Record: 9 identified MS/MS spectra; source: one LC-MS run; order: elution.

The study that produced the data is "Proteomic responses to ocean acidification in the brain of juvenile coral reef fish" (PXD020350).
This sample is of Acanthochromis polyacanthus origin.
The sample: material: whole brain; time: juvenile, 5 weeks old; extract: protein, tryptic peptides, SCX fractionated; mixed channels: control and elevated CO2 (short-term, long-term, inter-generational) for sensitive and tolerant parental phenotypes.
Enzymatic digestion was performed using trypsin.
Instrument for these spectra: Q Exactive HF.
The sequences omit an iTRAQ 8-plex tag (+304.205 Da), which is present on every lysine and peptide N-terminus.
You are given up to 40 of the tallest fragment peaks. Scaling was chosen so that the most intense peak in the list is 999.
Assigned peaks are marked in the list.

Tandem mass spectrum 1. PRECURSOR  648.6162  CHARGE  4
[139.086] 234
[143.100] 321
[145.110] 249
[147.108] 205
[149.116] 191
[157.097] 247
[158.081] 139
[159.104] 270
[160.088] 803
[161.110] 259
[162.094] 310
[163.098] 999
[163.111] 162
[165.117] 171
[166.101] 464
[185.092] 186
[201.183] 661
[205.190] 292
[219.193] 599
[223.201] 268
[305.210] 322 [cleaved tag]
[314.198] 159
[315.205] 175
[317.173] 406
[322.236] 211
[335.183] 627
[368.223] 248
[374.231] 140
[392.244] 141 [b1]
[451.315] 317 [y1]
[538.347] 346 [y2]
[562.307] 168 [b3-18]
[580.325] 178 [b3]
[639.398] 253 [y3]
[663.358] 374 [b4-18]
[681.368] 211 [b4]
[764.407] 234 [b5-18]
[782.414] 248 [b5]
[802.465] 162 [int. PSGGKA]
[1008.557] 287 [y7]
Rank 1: STSTTPSGGKAPGSQTSK
Confidence in the match: 90%
Elemental formula: C88[13C]21H187N30[15N]3O38 | Monoisotopic mass: 2590.4330 Da | Taxon: Acanthochromis polyacanthus

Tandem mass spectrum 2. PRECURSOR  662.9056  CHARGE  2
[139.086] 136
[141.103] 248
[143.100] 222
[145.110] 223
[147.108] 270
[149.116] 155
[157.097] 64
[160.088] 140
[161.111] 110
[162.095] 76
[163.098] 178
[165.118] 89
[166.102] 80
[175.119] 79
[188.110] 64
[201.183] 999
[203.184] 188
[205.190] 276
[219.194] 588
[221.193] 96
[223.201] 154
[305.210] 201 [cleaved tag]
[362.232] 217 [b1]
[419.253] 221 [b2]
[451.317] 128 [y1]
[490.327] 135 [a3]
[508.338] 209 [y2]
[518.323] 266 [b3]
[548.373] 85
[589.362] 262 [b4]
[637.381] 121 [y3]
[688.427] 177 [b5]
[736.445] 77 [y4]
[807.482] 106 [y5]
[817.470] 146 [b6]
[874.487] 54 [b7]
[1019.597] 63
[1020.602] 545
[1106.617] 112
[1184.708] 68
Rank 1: GGVAVEGK
Confidence in the match: 99%
Elemental formula: C44[13C]14H101N15[15N]2O17 | Monoisotopic mass: 1323.7972 Da | Taxon: Acanthochromis polyacanthus

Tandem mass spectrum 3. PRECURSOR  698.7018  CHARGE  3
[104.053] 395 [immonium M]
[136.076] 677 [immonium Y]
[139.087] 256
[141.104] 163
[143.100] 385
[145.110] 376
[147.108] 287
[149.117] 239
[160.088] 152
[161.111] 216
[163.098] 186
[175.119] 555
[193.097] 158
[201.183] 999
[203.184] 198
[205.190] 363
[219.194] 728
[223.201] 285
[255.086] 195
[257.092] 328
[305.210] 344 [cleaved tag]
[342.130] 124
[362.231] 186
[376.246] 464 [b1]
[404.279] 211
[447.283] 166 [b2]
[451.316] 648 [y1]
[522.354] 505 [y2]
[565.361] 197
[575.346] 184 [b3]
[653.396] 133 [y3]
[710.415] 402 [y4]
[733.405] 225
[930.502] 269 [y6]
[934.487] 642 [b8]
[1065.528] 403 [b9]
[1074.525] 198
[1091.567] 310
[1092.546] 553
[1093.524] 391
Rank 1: AAQSGTGGMVGYGMAK
Confidence in the match: 99%
Elemental formula: C75[13C]14H148N24[15N]2O27S2 | Monoisotopic mass: 2093.0859 Da | Taxon: Acanthochromis polyacanthus

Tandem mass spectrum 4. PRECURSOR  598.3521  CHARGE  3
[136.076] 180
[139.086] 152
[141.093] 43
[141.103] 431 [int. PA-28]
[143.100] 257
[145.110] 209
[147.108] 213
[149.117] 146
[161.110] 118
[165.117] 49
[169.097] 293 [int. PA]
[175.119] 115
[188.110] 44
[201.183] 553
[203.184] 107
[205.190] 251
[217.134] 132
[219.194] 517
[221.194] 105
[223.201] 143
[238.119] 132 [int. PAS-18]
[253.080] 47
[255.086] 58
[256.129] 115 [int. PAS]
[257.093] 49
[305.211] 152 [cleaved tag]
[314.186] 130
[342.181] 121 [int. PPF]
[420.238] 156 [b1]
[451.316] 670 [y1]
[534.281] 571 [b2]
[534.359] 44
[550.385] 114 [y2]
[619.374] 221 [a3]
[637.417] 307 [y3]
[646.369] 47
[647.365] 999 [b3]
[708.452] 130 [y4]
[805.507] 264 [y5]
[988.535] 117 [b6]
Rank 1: DNLPPFPASVK
Confidence in the match: 99%
Elemental formula: C69[13C]14H133N19[15N]2O22 | Monoisotopic mass: 1792.0344 Da

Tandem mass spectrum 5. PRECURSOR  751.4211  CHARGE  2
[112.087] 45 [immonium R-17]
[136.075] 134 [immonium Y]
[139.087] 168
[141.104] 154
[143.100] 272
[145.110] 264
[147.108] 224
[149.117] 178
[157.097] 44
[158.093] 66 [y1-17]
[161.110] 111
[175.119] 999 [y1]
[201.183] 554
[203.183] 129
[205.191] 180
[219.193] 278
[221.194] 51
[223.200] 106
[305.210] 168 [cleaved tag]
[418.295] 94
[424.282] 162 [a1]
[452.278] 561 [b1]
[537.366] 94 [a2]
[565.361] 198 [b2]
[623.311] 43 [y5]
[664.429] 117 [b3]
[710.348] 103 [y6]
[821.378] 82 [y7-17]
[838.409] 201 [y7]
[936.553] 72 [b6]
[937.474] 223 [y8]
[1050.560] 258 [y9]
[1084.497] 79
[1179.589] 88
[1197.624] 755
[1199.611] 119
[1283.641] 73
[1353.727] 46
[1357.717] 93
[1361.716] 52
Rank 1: FLVQSGIYDR
Confidence in the match: 99%
Elemental formula: C62[13C]7H108N17[15N]O19 | Monoisotopic mass: 1500.8243 Da | Taxon: Acanthochromis polyacanthus

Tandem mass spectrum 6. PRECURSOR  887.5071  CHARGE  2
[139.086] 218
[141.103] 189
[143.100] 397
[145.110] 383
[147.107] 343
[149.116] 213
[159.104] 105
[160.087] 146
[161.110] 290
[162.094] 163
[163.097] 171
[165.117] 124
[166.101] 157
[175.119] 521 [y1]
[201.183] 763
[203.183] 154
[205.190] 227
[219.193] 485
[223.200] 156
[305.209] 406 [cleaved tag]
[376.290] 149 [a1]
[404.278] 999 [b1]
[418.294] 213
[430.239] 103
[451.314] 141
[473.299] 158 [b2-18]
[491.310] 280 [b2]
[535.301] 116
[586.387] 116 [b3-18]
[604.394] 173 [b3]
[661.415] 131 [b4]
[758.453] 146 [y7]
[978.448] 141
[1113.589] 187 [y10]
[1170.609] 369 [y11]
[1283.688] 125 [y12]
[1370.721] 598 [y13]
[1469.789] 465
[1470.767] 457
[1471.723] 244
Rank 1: VSLGPEELNVGVTR
Confidence in the match: 90%
Elemental formula: C70[13C]7H132N21[15N]O25 | Monoisotopic mass: 1772.9939 Da

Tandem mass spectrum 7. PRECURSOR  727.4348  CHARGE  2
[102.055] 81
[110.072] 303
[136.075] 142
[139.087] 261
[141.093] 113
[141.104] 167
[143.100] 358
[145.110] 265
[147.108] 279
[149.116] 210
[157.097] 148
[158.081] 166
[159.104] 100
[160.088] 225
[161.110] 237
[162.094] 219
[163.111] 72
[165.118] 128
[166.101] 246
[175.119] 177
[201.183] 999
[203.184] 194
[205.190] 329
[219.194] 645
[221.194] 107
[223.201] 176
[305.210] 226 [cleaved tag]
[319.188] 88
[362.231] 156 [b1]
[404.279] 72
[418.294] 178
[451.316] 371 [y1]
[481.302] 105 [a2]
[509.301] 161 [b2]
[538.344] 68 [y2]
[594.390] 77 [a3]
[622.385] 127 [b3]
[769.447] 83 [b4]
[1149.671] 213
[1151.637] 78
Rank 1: GFLFFSK
Confidence in the match: 90%
Elemental formula: C58[13C]14H108N14[15N]2O15 | Monoisotopic mass: 1452.8590 Da | Taxon: Acanthochromis polyacanthus

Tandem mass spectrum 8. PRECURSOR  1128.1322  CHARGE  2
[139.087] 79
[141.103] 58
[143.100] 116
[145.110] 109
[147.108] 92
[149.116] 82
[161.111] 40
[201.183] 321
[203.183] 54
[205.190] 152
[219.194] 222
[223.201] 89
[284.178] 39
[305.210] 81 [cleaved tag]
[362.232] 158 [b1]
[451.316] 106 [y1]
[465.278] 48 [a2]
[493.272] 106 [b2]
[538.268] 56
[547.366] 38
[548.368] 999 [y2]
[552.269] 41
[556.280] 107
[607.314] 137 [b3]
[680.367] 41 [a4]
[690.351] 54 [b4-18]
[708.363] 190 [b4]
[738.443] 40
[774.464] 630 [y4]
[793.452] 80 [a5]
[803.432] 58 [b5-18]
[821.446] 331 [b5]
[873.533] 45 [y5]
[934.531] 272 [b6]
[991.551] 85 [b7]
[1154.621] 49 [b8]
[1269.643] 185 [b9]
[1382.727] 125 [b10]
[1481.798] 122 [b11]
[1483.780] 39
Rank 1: GMNTLIGYDLVPEPK
Confidence in the match: 99%
Elemental formula: C88[13C]14H167N23[15N]2O29S | Monoisotopic mass: 2254.2493 Da

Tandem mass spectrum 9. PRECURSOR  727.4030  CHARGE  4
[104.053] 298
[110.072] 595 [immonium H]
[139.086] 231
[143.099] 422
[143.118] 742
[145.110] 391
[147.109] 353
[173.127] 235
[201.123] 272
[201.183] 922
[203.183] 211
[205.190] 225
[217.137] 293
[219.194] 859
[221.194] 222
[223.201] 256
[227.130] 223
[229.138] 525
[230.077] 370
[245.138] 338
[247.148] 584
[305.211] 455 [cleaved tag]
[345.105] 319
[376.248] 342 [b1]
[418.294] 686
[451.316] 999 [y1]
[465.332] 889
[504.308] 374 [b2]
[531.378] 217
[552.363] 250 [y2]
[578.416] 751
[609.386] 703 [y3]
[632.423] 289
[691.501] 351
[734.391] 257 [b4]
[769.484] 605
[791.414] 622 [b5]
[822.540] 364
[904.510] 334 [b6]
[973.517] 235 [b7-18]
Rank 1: AQTEGISISEEALTHLAEIGTK
Confidence in the match: 90%
Elemental formula: C112[13C]14H212N32[15N]2O43 | Monoisotopic mass: 2905.5858 Da | Taxon: Acanthochromis polyacanthus